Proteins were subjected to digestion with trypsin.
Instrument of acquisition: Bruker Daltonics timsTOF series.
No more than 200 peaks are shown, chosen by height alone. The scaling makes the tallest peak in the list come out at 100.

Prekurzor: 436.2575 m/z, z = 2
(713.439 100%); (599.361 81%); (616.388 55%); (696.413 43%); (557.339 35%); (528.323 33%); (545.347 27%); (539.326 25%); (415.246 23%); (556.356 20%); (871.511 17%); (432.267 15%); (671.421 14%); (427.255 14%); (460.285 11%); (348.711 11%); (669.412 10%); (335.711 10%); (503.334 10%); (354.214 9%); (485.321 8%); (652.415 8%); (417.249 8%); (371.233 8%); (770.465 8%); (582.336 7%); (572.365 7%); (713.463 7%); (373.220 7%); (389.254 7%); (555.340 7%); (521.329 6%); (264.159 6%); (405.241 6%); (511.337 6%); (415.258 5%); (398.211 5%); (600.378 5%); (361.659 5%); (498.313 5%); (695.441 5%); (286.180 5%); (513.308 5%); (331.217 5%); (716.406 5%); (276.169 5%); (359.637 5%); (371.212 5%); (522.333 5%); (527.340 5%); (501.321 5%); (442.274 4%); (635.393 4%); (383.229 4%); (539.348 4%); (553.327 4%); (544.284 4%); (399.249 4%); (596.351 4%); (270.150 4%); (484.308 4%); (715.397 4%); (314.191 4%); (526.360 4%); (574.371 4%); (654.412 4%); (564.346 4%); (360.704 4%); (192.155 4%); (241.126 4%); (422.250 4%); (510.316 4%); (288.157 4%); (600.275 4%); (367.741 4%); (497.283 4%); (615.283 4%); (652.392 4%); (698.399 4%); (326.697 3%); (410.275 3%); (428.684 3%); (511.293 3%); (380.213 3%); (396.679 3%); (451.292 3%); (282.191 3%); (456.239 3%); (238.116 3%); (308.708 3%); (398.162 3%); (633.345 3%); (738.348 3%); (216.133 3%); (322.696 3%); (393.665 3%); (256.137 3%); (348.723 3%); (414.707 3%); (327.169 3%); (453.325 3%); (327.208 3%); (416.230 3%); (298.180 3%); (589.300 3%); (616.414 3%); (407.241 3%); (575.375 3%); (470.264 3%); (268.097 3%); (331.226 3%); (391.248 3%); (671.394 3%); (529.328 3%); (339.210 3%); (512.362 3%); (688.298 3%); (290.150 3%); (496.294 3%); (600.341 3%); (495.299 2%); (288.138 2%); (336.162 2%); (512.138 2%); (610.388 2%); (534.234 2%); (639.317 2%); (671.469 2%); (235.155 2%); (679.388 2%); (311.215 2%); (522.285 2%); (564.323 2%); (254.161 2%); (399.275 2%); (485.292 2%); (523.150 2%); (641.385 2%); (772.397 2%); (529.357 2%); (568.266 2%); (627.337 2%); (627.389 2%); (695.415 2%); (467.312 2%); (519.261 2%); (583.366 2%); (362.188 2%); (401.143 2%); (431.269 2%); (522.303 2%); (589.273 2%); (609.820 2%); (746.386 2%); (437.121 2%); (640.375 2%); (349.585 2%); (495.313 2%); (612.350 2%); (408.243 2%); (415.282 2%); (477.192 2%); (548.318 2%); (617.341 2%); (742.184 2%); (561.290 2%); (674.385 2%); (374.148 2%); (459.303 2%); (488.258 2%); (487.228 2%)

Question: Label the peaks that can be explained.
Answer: 331.22 is y2 +RR; 432.27 is y3 +T; 545.35 is y4 +I; 616.39 is y5 +A; 713.44 is y6 +P; 327.17 is b4; 314.19 is y2-NH3; 415.25 is y3-NH3; 527.34 is y4-H2O; 528.32 is y4-NH3; 599.36 is y5-NH3; 695.44 is y6-H2O; 696.41 is y6-NH3; 348.71 is y6-NH3++; 238.12 is b3-H2O; 679.39 is b7-H2O; 427.26 is precursor-H2O++; 871.51 is precursor; 383.23 is internal TPAI; 442.27 is internal AITR; 539.33 is internal PAITR; 529.33 is y4-NH3 isotope

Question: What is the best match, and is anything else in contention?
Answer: GTPAITRR
Probability correct: 0.99

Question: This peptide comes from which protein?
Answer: Serine hydroxymethyltransferase (glyA, Q8XA55, Escherichia coli), residues 365 to 372.

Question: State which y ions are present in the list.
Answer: y2, y3, y4, y5 and y6.

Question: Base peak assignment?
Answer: At m/z 713.439: y6, corresponding to the last 6 residues (PAITRR), charge 1+.

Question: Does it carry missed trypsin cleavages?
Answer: 1: after R7.